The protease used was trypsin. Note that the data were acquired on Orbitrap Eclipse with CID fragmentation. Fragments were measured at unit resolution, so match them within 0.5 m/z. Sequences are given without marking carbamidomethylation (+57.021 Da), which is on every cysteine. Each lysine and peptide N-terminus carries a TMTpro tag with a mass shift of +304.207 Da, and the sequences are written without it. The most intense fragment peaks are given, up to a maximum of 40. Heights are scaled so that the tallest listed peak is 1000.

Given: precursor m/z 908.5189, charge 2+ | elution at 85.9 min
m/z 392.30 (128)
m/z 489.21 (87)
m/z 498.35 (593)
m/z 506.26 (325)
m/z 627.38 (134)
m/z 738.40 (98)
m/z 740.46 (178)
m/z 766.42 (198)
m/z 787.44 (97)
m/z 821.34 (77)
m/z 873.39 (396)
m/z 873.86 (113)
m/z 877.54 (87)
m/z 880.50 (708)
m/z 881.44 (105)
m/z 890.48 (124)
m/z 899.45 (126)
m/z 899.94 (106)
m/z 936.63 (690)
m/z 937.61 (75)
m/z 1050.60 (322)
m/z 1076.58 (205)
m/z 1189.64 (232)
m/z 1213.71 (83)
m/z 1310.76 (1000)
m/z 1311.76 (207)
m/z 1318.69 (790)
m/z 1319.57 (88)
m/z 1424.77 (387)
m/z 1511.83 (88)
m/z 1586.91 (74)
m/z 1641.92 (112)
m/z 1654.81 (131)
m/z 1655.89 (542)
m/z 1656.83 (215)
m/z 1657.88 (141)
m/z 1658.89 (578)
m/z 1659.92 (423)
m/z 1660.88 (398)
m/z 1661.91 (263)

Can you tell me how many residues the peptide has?
13 residues.

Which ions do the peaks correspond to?
392.30	b1
489.21	b2-NH3
498.35	y4
506.26	b2
627.38	y5
738.40	a4
740.46	y6
766.42	b4
880.50	b5
881.44	b5 iso1
899.45	precursor-H2O(2+)
936.63	y8
937.61	y8 iso1
1050.60	y9
1076.58	b7
1189.64	b8
1213.71	y10
1310.76	y11
1311.76	y11 iso1
1318.69	b9
1319.57	b9 iso1
1424.77	y12
1511.83	b11-NH3
1641.92	b12

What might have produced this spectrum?
SNPYNPVLEPLLR
P(correct): 0.99